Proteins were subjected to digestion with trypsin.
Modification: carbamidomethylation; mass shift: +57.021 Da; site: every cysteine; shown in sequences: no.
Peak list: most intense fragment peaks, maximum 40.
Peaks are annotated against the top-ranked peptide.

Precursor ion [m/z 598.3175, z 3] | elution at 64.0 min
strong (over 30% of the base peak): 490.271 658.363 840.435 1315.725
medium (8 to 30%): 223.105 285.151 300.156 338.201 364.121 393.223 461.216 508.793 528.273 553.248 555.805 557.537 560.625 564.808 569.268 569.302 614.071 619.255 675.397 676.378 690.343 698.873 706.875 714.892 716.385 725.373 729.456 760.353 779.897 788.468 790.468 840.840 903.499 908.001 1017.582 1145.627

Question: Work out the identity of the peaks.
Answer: y3 = 393.223, y4 = 490.271, y6 = 675.397, y6^2+ = 338.201, y7 = 788.468, y8 = 903.499, y9^2+ = 508.793, y10 = 1145.627, y12 = 1315.725, y12^2+ = 658.363, y15^2+ = 840.435, y15^3+ = 560.625, y10-NH3^2+ = 564.808, y13-NH3^2+ = 706.875, b7-NH3 = 760.353, int(NGI) = 285.151

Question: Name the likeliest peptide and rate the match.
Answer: ISYNGIEIDLGKPFAR
Confidence in the match: 0.99